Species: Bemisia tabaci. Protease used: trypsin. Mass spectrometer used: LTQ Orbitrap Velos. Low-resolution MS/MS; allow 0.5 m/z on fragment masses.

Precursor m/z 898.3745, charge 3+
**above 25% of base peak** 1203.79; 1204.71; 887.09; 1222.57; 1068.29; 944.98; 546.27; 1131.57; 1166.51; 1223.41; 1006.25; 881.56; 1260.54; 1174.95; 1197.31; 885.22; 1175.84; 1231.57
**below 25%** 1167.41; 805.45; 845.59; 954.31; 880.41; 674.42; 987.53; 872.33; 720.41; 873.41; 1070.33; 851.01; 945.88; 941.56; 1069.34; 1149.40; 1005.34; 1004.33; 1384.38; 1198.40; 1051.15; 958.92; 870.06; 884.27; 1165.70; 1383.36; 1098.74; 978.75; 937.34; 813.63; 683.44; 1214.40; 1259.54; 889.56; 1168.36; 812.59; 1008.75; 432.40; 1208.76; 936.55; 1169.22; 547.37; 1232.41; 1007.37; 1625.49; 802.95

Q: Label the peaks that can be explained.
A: 432.40 (y4), 546.27 (y5), 547.37 (y5 isotope), 674.42 (y6), 683.44 (b12-H2O^2+), 720.41 (y12^2+), 805.45 (y7), 813.63 (b14^2+), 845.59 (y14^2+), 872.33 (b8-H2O), 937.34 (y8-NH3), 944.98 (b16^2+), 954.31 (y8), 958.92 (y16^2+), 987.53 (y17^2+), 1004.33 (b9), 1068.29 (y9), 1069.34 (y9 isotope), 1131.57 (b19^2+), 1149.40 (b10-H2O), 1174.95 (b20^2+), 1197.31 (y10), 1198.40 (y10 isotope), 1208.76 (y21^2+), 1222.57 (b21-H2O^2+), 1231.57 (b21^2+), 1383.36 (b12), 1384.38 (b12 isotope), 1625.49 (b14)

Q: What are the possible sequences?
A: QC[+45.9877]IEEAGLNYSEIENC[+45.9877]MQNSLGR
Est. probability: 99%